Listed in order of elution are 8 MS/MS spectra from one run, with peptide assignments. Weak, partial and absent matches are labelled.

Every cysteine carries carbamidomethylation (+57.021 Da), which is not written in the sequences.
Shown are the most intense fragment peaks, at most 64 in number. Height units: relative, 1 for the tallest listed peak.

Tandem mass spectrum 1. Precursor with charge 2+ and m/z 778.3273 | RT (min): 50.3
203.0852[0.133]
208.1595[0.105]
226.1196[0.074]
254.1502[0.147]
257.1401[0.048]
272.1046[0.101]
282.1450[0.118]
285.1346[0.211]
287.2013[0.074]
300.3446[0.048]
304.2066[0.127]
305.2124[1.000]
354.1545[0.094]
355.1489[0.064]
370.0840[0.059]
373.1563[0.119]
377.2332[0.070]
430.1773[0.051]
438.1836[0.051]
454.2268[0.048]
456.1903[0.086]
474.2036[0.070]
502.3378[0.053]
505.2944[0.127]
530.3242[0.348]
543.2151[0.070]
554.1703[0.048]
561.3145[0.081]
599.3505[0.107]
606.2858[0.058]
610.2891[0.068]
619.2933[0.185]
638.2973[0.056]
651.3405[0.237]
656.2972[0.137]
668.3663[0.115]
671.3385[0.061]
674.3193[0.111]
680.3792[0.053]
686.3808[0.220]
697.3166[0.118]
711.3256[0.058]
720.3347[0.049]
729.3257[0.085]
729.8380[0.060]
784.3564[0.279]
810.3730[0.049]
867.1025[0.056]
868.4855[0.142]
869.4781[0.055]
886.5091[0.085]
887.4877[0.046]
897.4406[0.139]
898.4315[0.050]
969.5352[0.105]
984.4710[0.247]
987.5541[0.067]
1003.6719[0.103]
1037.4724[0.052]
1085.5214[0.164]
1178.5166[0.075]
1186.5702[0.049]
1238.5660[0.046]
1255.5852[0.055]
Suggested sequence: AMS[+79.9663]TTSISS[+79.9663]PQPGK[+4.0251]
Posterior probability: 98%
Formula: C57H96[2H]4N16O28P2S; Cleavages seen: 10 of 13; Species: Homo sapiens; Neutral mass: 1554.640 Da; Stretches of unproven order: A1-M2, P10-Q11, G13-K14
Labelled peaks:
| m/z | ion |
|---|---|
| 203.0852 | b2 |
| 208.1595 | y2 |
| 226.1196 | int(PQ) |
| 272.1046 | b3-H3PO4 |
| 287.2013 | y3-H2O |
| 305.2124 | y3 |
| 370.0840 | b3 |
| 373.1563 | b4-H3PO4 |
| 474.2036 | b5-H3PO4 |
| 530.3242 | y5 |
| 554.1703 | b5-H2O |
| 599.3505 | y6-H3PO4 |
| 674.3193 | b7-H3PO4 |
| 686.3808 | y7-H3PO4 |
| 697.3166 | y6 |
| 784.3564 | y7 |
| 897.4406 | y8 |
| 984.4710 | y9 |
| 1085.5214 | y10 |
| 1186.5702 | y11 |
| 1255.5852 | y12-H3PO4 |

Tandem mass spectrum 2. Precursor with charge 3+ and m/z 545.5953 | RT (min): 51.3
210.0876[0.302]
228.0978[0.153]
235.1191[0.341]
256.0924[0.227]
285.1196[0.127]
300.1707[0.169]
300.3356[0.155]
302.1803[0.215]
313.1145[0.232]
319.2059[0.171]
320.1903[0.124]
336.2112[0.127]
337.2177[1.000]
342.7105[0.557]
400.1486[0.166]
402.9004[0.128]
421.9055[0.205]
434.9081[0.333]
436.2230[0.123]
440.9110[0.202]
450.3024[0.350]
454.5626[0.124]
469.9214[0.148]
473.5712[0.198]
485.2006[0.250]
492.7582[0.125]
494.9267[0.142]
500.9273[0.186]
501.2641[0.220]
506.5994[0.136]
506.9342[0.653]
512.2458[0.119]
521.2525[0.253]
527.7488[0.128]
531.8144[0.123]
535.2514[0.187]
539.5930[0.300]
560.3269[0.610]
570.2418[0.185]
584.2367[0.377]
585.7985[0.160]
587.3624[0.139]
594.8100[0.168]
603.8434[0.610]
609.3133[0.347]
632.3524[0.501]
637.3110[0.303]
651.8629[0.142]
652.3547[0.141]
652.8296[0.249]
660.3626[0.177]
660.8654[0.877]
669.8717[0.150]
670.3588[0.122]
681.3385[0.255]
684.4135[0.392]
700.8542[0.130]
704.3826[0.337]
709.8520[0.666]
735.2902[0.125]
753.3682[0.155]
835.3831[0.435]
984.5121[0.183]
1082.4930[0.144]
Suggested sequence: ESGGSGFR[+6.0201]S[+79.9663]PHLWK[+4.0251]
Posterior probability: 99%
Formula: C63[13C]6H98[2H]4N21O23P; Cleavages seen: 9 of 13; Species: Homo sapiens; Neutral mass: 1633.764 Da; Stretches of unproven order: G6-S9, W13-K14
Labelled peaks:
| m/z | ion |
|---|---|
| 235.1191 | int(PH) |
| 256.0924 | b3-H2O |
| 300.1707 | int(LW) |
| 313.1145 | b4-H2O |
| 319.2059 | y2-H2O |
| 320.1903 | y2-NH3 |
| 337.2177 | y2 |
| 342.7105 | y5++ |
| 400.1486 | b5-H2O |
| 450.3024 | y3 |
| 454.5626 | y11+++ |
| 473.5712 | y12+++ |
| 531.8144 | y8-H3PO4++ |
| 539.5930 | parent-H2O+++ |
| 560.3269 | y9-H3PO4++ |
| 584.2367 | b11-H2O++ |
| 587.3624 | y4 |
| 603.8434 | y10-H3PO4++ |
| 609.3133 | y9++ |
| 632.3524 | y11-H3PO4++ |
| 652.8296 | y10++ |
| 660.8654 | y12-H3PO4++ |
| 681.3385 | y11++ |
| 684.4135 | y5 |
| 700.8542 | y12-H2O++ |
| 704.3826 | y13-H3PO4++ |
| 709.8520 | y12++ |
| 753.3682 | y13++ |

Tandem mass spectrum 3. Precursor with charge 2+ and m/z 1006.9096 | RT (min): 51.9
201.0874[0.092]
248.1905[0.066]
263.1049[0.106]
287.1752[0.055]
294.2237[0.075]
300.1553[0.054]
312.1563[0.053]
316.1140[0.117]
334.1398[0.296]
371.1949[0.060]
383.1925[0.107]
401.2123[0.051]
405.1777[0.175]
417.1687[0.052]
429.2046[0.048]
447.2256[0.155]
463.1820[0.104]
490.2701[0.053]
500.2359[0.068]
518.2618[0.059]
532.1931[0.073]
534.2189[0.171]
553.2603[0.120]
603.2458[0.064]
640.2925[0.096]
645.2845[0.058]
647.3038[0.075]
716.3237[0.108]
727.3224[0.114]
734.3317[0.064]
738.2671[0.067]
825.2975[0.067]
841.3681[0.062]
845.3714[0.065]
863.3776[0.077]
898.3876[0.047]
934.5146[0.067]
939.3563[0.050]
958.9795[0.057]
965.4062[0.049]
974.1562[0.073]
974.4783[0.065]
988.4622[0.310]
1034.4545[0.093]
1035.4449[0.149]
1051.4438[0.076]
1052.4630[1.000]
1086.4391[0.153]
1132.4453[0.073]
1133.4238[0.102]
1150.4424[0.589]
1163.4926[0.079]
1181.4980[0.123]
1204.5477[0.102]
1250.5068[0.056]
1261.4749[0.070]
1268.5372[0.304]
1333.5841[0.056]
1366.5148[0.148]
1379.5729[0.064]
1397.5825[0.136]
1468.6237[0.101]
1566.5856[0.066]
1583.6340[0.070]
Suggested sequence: IAFDAESEPNNSSGS[+79.9663]M[+15.9949]EK[+4.0251]
Posterior probability: 90%
Other contenders: IAFDAESEPNNSS[+79.9663]GSM[+15.9949]EK[+4.0251], 10%
Formula: C78H118[2H]4N21O37PS; Cleavages seen: 8 of 17; Species: Homo sapiens; Neutral mass: 2011.805 Da; Stretches of unproven order: I1-D4, P9-N10, S13-K18
Labelled peaks, assuming the first:
| m/z | ion |
|---|---|
| 201.0874 | int(AE) |
| 263.1049 | int(FD) |
| 316.1140 | int(DAE) |
| 334.1398 | int(AFD) |
| 405.1777 | int(AFDA) |
| 447.2256 | b4 |
| 463.1820 | int(FDAE) |
| 490.2701 | a5 |
| 518.2618 | b5 |
| 553.2603 | y5-H3PO4 |
| 640.2925 | y6-H3PO4 |
| 647.3038 | b6 |
| 716.3237 | b7-H2O |
| 727.3224 | y7-H3PO4 |
| 734.3317 | b7 |
| 738.2671 | y6 |
| 825.2975 | y7 |
| 841.3681 | y8-H3PO4 |
| 845.3714 | b8-H2O |
| 863.3776 | b8 |
| 939.3563 | y8 |
| 1052.4630 | y10-H3PO4 |
| 1086.4391 | y10-CH4SO |
| 1132.4453 | y10-H2O |
| 1133.4238 | y10-NH3 |
| 1150.4424 | y10 |
| 1181.4980 | y11-H3PO4 |
| 1261.4749 | y11-H2O |
| 1268.5372 | y12-H3PO4 |
| 1366.5148 | y12 |
| 1397.5825 | y13-H3PO4 |
| 1468.6237 | y14-H3PO4 |
| 1566.5856 | y14 |
| 1583.6340 | y15-H3PO4 |

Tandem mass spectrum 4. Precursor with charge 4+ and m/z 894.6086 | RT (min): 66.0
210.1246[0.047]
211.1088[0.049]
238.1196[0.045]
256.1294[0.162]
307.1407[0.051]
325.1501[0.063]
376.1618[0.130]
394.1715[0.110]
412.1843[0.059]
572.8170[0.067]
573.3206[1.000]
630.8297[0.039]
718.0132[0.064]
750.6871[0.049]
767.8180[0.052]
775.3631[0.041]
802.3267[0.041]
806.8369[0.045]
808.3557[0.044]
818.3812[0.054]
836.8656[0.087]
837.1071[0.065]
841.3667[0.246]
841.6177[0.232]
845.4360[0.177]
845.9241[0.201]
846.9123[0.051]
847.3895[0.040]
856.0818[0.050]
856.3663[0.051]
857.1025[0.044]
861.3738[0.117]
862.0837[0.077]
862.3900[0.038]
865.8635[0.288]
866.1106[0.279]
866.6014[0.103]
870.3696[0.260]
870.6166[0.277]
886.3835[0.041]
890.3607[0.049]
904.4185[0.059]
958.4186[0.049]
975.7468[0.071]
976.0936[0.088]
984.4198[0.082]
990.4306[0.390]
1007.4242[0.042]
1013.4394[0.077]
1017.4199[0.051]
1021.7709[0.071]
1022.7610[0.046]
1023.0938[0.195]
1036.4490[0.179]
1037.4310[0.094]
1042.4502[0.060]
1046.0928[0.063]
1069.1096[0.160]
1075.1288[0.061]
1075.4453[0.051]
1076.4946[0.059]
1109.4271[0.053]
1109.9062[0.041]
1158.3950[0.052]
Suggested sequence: GPTSS[+79.9663]PCEEEGDEGEEDR[+6.0201]TS[+79.9663]DLR[+6.0201]DEASSVTR[+6.0201]
Posterior probability: 20%
Other contenders: GPTSS[+79.9663]PCEEEGDEGEEDR[+6.0201]T[+79.9663]SDLR[+6.0201]DEASSVTR[+6.0201], 15%; GPTS[+79.9663]SPCEEEGDEGEEDR[+6.0201]TS[+79.9663]DLR[+6.0201]DEASSVTR[+6.0201], 10%; GPTS[+79.9663]SPCEEEGDEGEEDR[+6.0201]T[+79.9663]SDLR[+6.0201]DEASSVTR[+6.0201], 5%
Neutral mass: 3574.405 Da
Labelled peaks, assuming the first:
| m/z | ion |
|---|---|
| 238.1196 | b3-H2O |
| 256.1294 | b3 |
| 325.1501 | b4-H2O |
| 412.1843 | b5-H3PO4 |
| 573.3206 | y10++ |
| 630.8297 | y11++ |
| 845.9241 | y14++ |
| 890.3607 | parent-NH3++++ |
| 1022.7610 | y26+++ |
| 1076.4946 | y19-H3PO4++ |
| 1158.3950 | b20++ |

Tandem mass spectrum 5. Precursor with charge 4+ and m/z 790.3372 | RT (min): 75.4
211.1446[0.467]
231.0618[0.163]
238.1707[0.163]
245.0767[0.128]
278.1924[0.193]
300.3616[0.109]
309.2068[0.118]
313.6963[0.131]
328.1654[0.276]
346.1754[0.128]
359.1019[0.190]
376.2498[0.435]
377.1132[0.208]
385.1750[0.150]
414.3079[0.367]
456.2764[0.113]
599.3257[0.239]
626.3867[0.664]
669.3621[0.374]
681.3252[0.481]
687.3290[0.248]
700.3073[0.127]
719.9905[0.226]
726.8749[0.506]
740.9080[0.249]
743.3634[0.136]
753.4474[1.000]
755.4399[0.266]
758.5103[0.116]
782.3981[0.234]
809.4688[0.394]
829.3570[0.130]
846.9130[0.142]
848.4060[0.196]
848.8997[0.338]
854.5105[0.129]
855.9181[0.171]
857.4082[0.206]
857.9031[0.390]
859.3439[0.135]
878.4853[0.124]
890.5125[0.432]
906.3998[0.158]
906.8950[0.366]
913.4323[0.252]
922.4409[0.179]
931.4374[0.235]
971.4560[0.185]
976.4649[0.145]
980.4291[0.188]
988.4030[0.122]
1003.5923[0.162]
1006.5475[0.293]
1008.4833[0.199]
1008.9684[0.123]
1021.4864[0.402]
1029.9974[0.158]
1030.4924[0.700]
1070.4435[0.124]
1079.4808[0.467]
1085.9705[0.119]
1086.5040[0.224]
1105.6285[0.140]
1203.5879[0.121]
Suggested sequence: K[+4.0251]SGVSS[+79.9663]DNEDDDDEEDGNYLHPSLFASK[+4.0251]
Posterior probability: 45%
Other contenders: K[+4.0251]SGVS[+79.9663]SDNEDDDDEEDGNYLHPSLFASK[+4.0251], 45%
Species: Homo sapiens; Neutral mass: 3157.320 Da
Labelled peaks, assuming the first:
| m/z | ion |
|---|---|
| 238.1707 | y2 |
| 309.2068 | y3 |
| 376.2498 | b4 |
| 456.2764 | y4 |
| 669.3621 | y12++ |
| 726.8749 | y13++ |
| 753.4474 | y7 |
| 782.3981 | y14-H2O++ |
| 846.9130 | y15-H2O++ |
| 855.9181 | y15++ |
| 859.3439 | b8 |
| 890.5125 | y8 |
| 913.4323 | y16++ |
| 988.4030 | b9 |
| 1003.5923 | y9 |
| 1085.9705 | y19++ |

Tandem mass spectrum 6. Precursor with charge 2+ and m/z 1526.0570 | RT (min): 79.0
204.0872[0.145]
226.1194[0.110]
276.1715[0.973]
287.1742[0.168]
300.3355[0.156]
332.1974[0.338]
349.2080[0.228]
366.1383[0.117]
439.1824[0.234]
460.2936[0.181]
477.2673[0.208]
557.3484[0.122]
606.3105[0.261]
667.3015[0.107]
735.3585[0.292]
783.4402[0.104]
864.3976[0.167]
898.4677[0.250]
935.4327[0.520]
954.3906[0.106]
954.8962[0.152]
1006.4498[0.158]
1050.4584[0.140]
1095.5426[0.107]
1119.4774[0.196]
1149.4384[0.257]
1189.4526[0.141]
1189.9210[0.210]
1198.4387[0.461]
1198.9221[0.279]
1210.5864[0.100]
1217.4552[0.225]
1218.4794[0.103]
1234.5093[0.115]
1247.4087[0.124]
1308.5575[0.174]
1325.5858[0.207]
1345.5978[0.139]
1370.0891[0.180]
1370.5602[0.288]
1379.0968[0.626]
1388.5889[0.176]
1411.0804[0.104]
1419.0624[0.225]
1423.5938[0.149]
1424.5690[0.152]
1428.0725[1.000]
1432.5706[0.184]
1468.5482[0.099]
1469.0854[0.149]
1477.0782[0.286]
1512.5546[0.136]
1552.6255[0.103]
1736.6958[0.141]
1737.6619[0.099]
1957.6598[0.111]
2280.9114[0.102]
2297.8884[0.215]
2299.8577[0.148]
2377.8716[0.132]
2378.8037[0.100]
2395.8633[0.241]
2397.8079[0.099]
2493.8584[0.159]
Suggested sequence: ALFKPPEDS[+79.9663]QDDES[+79.9663]DS[+79.9663]DAEEEQTTK
Posterior probability: 98%
Formula: C115H178N29O62P3; Cleavages seen: 16 of 24; Species: Homo sapiens; Neutral mass: 3050.099 Da; Stretches of unproven order: A1-F3, P6-E7, S9-D11, S14-D15, T23-K25
Labelled peaks:
| m/z | ion |
|---|---|
| 332.1974 | b3 |
| 349.2080 | y3 |
| 439.1824 | int(PPED) |
| 460.2936 | b4 |
| 477.2673 | y4 |
| 557.3484 | b5 |
| 606.3105 | y5 |
| 735.3585 | y6 |
| 783.4402 | b7 |
| 864.3976 | y7 |
| 898.4677 | b8 |
| 935.4327 | y8 |
| 1050.4584 | y9 |
| 1095.5426 | b10-H3PO4 |
| 1119.4774 | y10-H3PO4 |
| 1210.5864 | b11-H3PO4 |
| 1217.4552 | y10 |
| 1234.5093 | y11-H3PO4 |
| 1247.4087 | y21-H3PO4++ |
| 1308.5575 | b11 |
| 1423.5938 | b12 |
| 1477.0782 | parent-H3PO4++ |
| 1552.6255 | b13 |
| 2493.8584 | y21-H3PO4 |

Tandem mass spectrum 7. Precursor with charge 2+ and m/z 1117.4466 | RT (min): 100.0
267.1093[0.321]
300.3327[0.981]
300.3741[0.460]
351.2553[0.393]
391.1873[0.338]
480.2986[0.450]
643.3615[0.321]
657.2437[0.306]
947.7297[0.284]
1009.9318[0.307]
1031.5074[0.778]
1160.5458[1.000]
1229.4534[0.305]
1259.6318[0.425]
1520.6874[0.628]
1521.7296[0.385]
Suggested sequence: DSSS[+79.9663]QENM[+15.9949]VEDCLYETVK[+4.0251]
Posterior probability: 40%
Other contenders: DSS[+79.9663]SQENM[+15.9949]VEDCLYETVK[+4.0251], 25%; DS[+79.9663]SSQENM[+15.9949]VEDCLYETVK[+4.0251], 20%
Species: Homo sapiens; Neutral mass: 2232.879 Da
Labelled peaks, assuming the first:
| m/z | ion |
|---|---|
| 351.2553 | y3 |
| 480.2986 | y4 |
| 643.3615 | y5 |
| 1031.5074 | y8 |
| 1160.5458 | y9 |
| 1259.6318 | y10 |
| 1520.6874 | y12 |

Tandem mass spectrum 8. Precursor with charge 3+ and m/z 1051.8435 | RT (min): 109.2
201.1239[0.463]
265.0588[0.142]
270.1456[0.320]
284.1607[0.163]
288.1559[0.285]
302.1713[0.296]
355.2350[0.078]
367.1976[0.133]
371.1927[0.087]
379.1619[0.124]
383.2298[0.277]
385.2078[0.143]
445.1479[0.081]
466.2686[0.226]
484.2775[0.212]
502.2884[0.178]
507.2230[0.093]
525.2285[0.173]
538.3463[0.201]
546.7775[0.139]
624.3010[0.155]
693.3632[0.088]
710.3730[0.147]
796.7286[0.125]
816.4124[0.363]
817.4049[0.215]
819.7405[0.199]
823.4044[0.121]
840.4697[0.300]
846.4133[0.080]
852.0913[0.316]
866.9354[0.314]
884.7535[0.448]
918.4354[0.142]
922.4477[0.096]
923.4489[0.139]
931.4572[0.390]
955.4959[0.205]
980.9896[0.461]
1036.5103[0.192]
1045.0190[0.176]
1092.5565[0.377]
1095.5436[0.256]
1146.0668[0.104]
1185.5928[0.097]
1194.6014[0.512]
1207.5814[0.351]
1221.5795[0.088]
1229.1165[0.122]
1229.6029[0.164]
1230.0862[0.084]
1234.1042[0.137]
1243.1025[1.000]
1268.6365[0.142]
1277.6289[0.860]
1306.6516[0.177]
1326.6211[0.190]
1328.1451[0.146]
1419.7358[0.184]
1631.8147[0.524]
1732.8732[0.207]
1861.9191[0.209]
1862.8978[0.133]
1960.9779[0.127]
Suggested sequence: TVSLTPS[+79.9663]PTTQVETPDLVDHDNTSPLFR[+6.0201]
Posterior probability: 98%
Formula: C127[13C]6H212N35O51P; Cleavages seen: 18 of 27; Species: Homo sapiens; Neutral mass: 3152.509 Da; Stretches of unproven order: T1-V2, L4-T5, P6-S7, P15-D16, N22-S24, P25-R28
Labelled peaks:
| m/z | ion |
|---|---|
| 201.1239 | b2 |
| 265.0588 | int(PS[+79.9663]) |
| 270.1456 | b3-H2O |
| 284.1607 | int(SLT-H2O) |
| 288.1559 | b3 |
| 302.1713 | int(SLT) |
| 383.2298 | b4-H2O |
| 484.2775 | b5-H2O |
| 502.2884 | b5 |
| 538.3463 | y4 |
| 546.7775 | y9++ |
| 710.3730 | y12++ |
| 816.4124 | y14++ |
| 840.4697 | y7 |
| 866.9354 | y15++ |
| 922.4477 | y16-H2O++ |
| 931.4572 | y16++ |
| 955.4959 | y8 |
| 980.9896 | y17++ |
| 1036.5103 | y18-NH3++ |
| 1045.0190 | y18++ |
| 1092.5565 | y9 |
| 1095.5436 | y19++ |
| 1146.0668 | y20++ |
| 1185.5928 | y21-H2O++ |
| 1194.6014 | y21++ |
| 1207.5814 | y10 |
| 1229.1165 | y22-H3PO4++ |
| 1277.6289 | y23-H3PO4++ |
| 1306.6516 | y11 |
| 1326.6211 | y23++ |
| 1328.1451 | y24-H3PO4++ |
| 1419.7358 | y12 |
| 1631.8147 | y14 |
| 1732.8732 | y15 |
| 1861.9191 | y16 |
| 1960.9779 | y17 |

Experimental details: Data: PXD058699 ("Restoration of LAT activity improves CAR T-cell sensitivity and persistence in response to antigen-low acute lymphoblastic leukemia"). Biological source: Homo sapiens. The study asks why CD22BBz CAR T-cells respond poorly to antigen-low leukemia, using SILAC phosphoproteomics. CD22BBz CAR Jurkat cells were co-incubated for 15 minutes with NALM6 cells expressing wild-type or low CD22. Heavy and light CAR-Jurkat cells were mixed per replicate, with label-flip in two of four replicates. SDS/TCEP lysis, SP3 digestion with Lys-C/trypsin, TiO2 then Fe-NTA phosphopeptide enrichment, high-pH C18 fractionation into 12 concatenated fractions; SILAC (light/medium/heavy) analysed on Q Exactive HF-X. Protease for the digest: trypsin. Recorded with HCD fragmentation (instrument: Q Exactive HF-X).